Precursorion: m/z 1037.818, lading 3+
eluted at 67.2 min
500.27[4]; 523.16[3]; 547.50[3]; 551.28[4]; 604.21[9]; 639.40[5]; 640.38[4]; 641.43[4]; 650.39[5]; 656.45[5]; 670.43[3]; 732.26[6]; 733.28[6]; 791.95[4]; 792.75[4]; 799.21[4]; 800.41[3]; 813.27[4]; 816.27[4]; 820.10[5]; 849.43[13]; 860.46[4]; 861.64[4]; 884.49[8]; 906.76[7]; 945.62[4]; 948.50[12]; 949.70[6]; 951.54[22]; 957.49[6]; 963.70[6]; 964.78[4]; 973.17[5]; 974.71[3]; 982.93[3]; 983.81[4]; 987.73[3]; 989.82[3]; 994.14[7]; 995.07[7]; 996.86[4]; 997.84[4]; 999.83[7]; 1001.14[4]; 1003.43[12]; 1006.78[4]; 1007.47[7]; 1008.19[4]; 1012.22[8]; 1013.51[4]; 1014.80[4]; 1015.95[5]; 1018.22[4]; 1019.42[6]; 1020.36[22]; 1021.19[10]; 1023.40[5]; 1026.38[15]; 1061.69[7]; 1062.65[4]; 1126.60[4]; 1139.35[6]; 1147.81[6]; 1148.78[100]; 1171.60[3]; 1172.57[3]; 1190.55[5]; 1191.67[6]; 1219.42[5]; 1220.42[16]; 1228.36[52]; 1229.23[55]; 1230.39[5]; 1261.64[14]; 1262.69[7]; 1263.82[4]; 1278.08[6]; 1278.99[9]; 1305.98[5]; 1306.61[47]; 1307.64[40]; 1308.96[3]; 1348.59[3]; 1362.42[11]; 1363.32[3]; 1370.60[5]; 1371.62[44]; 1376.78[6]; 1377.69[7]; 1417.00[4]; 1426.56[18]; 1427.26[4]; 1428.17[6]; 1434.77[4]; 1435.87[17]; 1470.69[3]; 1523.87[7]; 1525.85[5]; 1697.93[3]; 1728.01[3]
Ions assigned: 641.43 is y5, 1171.60 is y9, 791.95 is y13(2+), 1697.93 is y14, 849.43 is y14(2+), 963.70 is y16(2+), 1148.78 is y20(2+), 1228.36 is y21(2+), 1278.08 is y22(2+), 1306.61 is y23(2+), 1371.62 is y24(2+), 500.27 is b4, 816.27 is b7, 1026.38 is y18-H2O(2+), 1362.42 is y24-H2O(2+), 951.54 is y25-H2O(3+) or y25-NH3(3+), 1426.56 is y25-H2O(2+) or y25-NH3(2+)
Peptide candidates:
1. NQQEGVC(cam)PEGSIDN(deam)SPVKWC(cam)ALSHLER - 95%
PTMs: carbamidomethylation on C7, deamidation on N14 and carbamidomethylation on C20
Share of listed intensity explained: 39%
Bond coverage: 10 of 26
Protein: Serotransferrin (Tf, Q921I1)
Location: 344-370
Protein's organism: Mus musculus

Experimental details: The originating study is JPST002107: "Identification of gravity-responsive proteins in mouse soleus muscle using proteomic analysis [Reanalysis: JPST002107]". Organism(s): Mus musculus. Proteins were cut into peptides with trypsin. The mass spectrometer used was LTQ Orbitrap Elite, with CID as the fragmentation method. Fragments were measured at unit resolution, so match them within 0.5 m/z.